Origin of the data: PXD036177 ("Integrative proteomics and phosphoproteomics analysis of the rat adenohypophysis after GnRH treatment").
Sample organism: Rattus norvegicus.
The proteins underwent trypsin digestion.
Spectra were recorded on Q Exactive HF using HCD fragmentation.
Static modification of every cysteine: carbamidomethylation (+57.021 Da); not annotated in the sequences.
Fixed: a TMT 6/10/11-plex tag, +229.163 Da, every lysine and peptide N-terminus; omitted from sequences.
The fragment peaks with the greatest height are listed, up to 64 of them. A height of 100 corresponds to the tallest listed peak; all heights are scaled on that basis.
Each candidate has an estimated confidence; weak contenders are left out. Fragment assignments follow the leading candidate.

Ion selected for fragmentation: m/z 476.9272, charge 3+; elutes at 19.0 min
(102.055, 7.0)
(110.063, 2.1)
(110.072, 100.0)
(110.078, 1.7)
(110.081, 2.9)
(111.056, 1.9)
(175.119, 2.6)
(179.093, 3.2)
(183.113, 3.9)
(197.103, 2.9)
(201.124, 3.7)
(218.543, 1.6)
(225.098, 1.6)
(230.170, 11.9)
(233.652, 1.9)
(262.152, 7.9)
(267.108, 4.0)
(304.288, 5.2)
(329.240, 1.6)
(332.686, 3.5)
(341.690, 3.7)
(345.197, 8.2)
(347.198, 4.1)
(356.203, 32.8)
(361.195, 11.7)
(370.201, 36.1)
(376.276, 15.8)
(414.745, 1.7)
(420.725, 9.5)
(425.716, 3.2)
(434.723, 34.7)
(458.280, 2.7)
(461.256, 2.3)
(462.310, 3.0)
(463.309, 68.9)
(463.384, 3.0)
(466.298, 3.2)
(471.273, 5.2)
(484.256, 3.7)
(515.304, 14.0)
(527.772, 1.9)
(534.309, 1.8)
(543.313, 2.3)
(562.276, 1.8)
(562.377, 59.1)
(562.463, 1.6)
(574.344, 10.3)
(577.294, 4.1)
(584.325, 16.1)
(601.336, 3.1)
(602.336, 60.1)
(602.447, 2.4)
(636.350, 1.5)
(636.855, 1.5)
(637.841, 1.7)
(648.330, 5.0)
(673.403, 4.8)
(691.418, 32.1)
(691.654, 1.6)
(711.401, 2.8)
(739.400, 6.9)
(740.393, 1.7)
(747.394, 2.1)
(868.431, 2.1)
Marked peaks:
110.072 imm. H
230.170 intact tag
262.152 y2+
102.055 imm. E
648.330 y6+
577.294 y5+
341.690 b4++
332.686 b4-H2O++
466.298 b2+
175.119 y1+
461.256 b7-H2O++
747.394 y7+
233.652 b2++
329.240 b1+
Peptide: VHSEVASLDSR (prob. 99%)
Mods: only the fixed ones
Chemical formula: C57[13C]4H102N17[15N]O21
Explained intensity: 23%
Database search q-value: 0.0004
Precursor neutral mass: 1427.760 Da
Order taken from the database: S3-E4, S7-D9
Likely also present: DLGSHEVSK, 3+, precursor 477.27. Ions: y1+ 376.276, b2+ 458.280, y2+ 463.309, b3+ 515.304, y3+ 562.377, b4+ 602.336, y4+ 691.418, b5+ 739.400